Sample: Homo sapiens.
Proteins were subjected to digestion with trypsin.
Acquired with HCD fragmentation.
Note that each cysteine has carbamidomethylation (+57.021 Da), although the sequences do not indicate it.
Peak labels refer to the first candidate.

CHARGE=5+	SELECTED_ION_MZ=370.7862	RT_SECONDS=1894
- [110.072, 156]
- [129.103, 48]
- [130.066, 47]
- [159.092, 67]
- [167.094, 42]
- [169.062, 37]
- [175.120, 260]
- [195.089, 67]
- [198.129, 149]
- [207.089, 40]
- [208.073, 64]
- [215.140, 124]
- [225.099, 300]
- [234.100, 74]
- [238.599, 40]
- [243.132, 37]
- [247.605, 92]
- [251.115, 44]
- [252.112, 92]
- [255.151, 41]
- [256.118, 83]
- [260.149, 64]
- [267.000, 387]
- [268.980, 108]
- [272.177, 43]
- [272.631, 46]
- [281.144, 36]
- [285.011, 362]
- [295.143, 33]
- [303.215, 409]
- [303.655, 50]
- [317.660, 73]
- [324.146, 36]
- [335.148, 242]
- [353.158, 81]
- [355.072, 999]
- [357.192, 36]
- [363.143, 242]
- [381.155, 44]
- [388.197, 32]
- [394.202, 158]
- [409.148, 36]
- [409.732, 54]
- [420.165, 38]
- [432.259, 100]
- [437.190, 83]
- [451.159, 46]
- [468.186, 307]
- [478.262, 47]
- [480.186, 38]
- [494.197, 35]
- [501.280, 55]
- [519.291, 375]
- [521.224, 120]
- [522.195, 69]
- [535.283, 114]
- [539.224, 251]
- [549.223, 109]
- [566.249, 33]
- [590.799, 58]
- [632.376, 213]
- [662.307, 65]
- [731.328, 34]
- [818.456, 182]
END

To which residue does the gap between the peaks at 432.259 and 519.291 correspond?
Spacing 87.032 -> serine (S), residue mass 87.032.

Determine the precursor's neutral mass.
From (m/z − 1.00728) × 5 we get 1848.895 Da.

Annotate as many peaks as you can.
imm. H (110.072); imm. W (159.092); int(GH-CO) (167.094); y1+ (175.120); int(GH) (195.089); b2-H2O+ (207.089); b2+ (225.099); int(GGH) (252.112); y4++ (260.149); y2+ (303.215); int(HW) (324.146); b3-H2O+ (335.148); b3+ (353.158); y9+++ (357.192); int(HQD) (381.155); y6++ (409.732); y3+ (432.259); b4-NH3+ (451.159); b4+ (468.186); y7++ (478.262); y4-H2O+ (501.280); y4+ (519.291); b5-NH3+ (522.195); y9++ (535.283); b5+ (539.224); y10-H2O++ (590.799); y5+ (632.376); y6+ (818.456)

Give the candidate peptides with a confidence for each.
SHQDALEGGHWLSEKR 99%

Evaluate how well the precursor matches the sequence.
Computed m/z 370.7846, giving +4.3 ppm error.

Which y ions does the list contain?
y1, y2, y3, y4, y5, y6, y7 and y9.